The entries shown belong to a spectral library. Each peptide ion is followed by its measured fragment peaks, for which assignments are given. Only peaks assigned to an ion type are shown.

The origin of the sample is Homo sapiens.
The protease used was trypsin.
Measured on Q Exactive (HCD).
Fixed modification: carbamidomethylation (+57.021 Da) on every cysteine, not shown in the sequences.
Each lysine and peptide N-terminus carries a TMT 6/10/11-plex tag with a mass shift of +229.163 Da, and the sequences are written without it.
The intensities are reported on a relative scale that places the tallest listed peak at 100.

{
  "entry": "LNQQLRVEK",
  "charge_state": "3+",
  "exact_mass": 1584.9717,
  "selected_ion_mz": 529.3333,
  "mz": [230.170, 253.166, 315.260, 343.254, 372.235, 376.276, 457.297, 487.310, 491.803, 501.323, 505.318, 557.362, 585.355, 604.387, 622.371, 713.417, 743.465, 826.499, 856.549],
  "int": [100, 8, 4, 19, 9, 54, 21, 4, 9, 3, 39, 4, 22, 28, 17, 24, 12, 4, 4],
  "ann": ["cleaved tag", "y2++", "a1", "b1", "y4-NH3++", "y1", "b2", "y2-H2O", "b6++", "y6++", "y2", "a3", "b3", "y3", "y8++", "b4", "y4-NH3", "b5", "y5-NH3"]
}
Est. probability: 0.99

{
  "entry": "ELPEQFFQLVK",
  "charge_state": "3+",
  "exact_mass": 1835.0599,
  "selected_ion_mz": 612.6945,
  "mz": [120.081, 199.108, 214.155, 227.103, 230.170, 242.150, 248.139, 267.149, 276.134, 295.144, 331.218, 337.150, 355.161, 359.213, 376.276, 389.218, 444.302, 472.297, 475.344, 569.349, 588.428, 670.397, 698.392, 698.472, 699.461, 716.486, 798.456, 808.438, 826.451, 863.555, 945.524, 955.505, 956.494, 973.519, 1092.595, 1120.588, 1248.643],
  "int": [100, 2, 3, 8, 25, 2, 3, 9, 15, 4, 6, 3, 8, 31, 75, 2, 8, 96, 82, 4, 44, 9, 48, 3, 15, 20, 16, 2, 83, 8, 10, 2, 2, 27, 3, 6, 2],
  "ann": ["imm(F)", "PE-CO internal", "QL-CO internal", "PE internal", "cleaved tag", "QL internal", "QF-CO internal", "FF-CO internal", "QF internal", "FF internal", "a1", "PEQ-H2O internal", "PEQ internal", "b1", "y1", "FQL internal", "a2", "b2", "y2", "b3", "y3", "a4", "b4", "y4-H2O", "y4-NH3", "y4", "a5", "b5-H2O", "b5", "y5", "a6", "b6-H2O", "b6-NH3", "b6", "a7", "b7", "b8"]
}
Est. probability: 0.99

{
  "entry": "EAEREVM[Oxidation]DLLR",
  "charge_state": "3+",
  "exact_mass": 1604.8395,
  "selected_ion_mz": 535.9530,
  "mz": [158.092, 175.119, 230.170, 271.177, 358.200, 359.213, 401.287, 402.253, 414.208, 422.722, 430.251, 472.254, 514.621, 516.313, 559.292, 599.350, 603.287, 659.829, 663.351, 698.367, 698.420],
  "int": [12, 54, 23, 7, 14, 9, 40, 2, 6, 9, 13, 8, 100, 10, 14, 19, 26, 3, 3, 15, 8],
  "ann": ["y1-NH3", "y1", "cleaved tag", "y2-NH3", "b4++", "b1", "y3", "a2", "b5-NH3++", "b5++", "b2", "b6++", "p-CH4SO+++", "y4", "b3", "y5-CH4SO", "b8++", "b9++", "y5", "b4-NH3", "y6-CH4SO"]
}
Est. probability: 0.99